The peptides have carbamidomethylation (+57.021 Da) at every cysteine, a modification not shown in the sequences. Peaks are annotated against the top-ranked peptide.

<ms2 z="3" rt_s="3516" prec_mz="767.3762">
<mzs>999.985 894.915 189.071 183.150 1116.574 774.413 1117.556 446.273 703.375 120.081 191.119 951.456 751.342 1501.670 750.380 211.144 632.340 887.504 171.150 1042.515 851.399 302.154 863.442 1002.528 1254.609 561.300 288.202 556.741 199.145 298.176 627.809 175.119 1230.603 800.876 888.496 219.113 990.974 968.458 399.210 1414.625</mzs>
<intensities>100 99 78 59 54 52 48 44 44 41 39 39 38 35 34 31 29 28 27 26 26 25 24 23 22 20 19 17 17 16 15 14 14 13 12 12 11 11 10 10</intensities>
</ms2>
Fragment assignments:
y1 +R	175.119
y4 +LTG	446.273
y5 +D	561.300
y6 +A	632.340
y7 +A	703.375
y8 +A	774.413
y9 +L	887.504
y10 +D	1002.528
y11 +D	1117.556
y12 +H	1254.609
y12++	627.809
y14 +SC	1501.670
y14++	751.342
y15++ +V	800.876
y16++ +T	851.399
y17++ +S	894.915
y18++ +L	951.456
y19++ +P	999.985
b2 +MG	189.071
b3 +L	302.154
b4 +P	399.210
y19-H2O++	990.974
internal-LP-CO	183.150
internal-LP	211.144
internal-PLS	298.176
Proposed sequence: MGLPLSTVSCHDDLAAADLTGR
Estimated confidence: 99%
Modified residues: only the fixed ones; Molecular formula: C95H158N28O34S2; Theoretical neutral mass: 2299.0937 Da; Precursor error: +5.7 ppm; Intensity explained: 72%; Bonds covered: 17 of 21; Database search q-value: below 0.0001; Source protein: CbbQ/NirQ/NorQ/GpvN family protein (BruAb2_0929, Q576W9); Observed mass: 2299.107 Da

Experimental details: The sample derives from Brucella abortus. Recorded for this sample: strain: 104-M; material: cells. The digesting enzyme was trypsin. Instrument used: Q Exactive.